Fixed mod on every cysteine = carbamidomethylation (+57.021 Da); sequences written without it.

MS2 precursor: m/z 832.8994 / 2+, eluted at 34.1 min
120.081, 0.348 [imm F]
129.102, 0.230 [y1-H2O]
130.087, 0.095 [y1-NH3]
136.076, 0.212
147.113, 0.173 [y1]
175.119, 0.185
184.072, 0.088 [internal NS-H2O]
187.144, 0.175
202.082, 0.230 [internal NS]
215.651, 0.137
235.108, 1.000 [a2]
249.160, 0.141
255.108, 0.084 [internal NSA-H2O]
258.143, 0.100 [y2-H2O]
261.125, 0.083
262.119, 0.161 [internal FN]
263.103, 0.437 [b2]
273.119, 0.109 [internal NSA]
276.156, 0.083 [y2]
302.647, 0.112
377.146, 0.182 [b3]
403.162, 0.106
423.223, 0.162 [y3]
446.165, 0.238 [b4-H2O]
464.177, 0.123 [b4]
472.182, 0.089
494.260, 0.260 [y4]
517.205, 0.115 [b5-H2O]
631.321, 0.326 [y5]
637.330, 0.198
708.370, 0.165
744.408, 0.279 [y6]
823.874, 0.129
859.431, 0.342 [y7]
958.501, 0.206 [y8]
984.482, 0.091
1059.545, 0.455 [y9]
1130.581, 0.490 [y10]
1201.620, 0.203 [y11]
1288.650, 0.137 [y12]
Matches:
- DFNSAATVDLHAFEK, probability 99%
Formula: C74H109N19O25
Monoisotopic mass: 1663.7842 Da
Error: +0.0 ppm
Protein: Mitochondrial import receptor subunit tom70 (EmuJ_001104500, A0A068YET1)
Residues the ladder does not order: D1-F2

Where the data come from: Taxonomy: Echinococcus multilocularis. The sample: material: metacestode vesicle tissue; method: nanoLC C18, Q Exactive, data-dependent label-free. Proteolysis: trypsin. Fragmentation method: HCD.